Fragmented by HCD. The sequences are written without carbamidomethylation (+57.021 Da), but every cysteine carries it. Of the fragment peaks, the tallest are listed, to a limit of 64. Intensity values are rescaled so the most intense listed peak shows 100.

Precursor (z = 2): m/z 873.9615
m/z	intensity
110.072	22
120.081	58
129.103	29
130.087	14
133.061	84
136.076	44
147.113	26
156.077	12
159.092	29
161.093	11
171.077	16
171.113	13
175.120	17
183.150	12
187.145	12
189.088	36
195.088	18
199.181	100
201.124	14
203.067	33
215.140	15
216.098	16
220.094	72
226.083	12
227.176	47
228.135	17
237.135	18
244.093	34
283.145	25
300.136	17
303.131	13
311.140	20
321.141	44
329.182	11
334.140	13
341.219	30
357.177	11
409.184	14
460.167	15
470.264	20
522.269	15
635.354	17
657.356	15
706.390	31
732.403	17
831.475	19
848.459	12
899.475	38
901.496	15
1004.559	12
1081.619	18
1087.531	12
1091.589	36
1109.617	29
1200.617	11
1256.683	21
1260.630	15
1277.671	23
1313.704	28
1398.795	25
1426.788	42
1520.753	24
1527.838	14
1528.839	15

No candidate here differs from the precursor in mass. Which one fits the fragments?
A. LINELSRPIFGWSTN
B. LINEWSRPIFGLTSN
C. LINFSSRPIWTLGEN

Option B, LINEWSRPIFGLTSN. Counting the matched b and y ions gives 8 for A, 18 for B and 4 for C.

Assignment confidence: secure, 99%
Labelled peaks:
120.081,immonium F
133.061,y1
159.092,immonium W
161.093,TS-CO internal
171.077,TS-H2O internal
171.113,GL internal
187.145,LT-CO internal
189.088,TS internal
199.181,a2
203.067,y2-NH3
215.140,LT internal
216.098,NE-CO internal
220.094,y2
226.083,NE-H2O internal
227.176,b2
228.135,IN internal
244.093,NE internal
303.131,y3-H2O
321.141,y3
341.219,b3
357.177,INE internal
470.264,b4
657.356,b11 2+
848.459,y8
899.475,b7
1004.559,y9
1081.619,a9
1091.589,y10
1109.617,b9
1256.683,b10
1260.630,y11-NH3
1277.671,y11
1313.704,b11
1398.795,a12
1426.788,b12
1520.753,y13
1527.838,b13
1528.839,b13 M+1